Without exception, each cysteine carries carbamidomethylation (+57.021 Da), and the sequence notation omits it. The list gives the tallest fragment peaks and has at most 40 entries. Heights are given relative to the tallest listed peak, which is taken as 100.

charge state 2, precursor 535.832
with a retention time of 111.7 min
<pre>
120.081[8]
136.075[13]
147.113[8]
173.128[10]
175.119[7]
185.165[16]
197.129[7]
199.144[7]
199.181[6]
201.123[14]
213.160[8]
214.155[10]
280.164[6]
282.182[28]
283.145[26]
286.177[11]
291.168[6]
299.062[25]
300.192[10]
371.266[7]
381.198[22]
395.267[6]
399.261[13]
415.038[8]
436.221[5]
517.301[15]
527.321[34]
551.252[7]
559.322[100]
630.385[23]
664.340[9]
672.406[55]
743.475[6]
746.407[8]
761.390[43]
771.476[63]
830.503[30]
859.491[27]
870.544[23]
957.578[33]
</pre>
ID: ISVVLPSSLR
Estimated confidence: 0.99
Molecular formula: C48H87N13O14
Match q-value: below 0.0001
Protein match: BIG2 domain-containing protein (npp-12, P91495)
Protein's organism: Caenorhabditis elegans
Measured neutral mass: 1069.649 Da
Matched peaks:
m/z 173.128: a2
m/z 175.119: y1
m/z 185.165: int. VL-28
m/z 199.144: int. VV
m/z 201.123: b2
m/z 213.160: int. VL
m/z 280.164: y5^2
m/z 282.182: b3-18
m/z 286.177: int. SVV
m/z 300.192: b3
m/z 371.266: a4
m/z 399.261: b4
m/z 527.321: parent-17^2
m/z 559.322: y5
m/z 672.406: y6
m/z 771.476: y7
m/z 870.544: y8
m/z 957.578: y9

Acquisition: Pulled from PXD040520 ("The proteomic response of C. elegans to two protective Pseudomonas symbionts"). The origin of the sample is Caenorhabditis elegans. Sample conditions: material: whole body; genotype: wild type; treatment: Pseudomonas lurida MYb11; time: 12 h post L4 (young adult); medium: peptone-free medium plates. The proteins had been digested by trypsin. Measured on Orbitrap Fusion Lumos (HCD).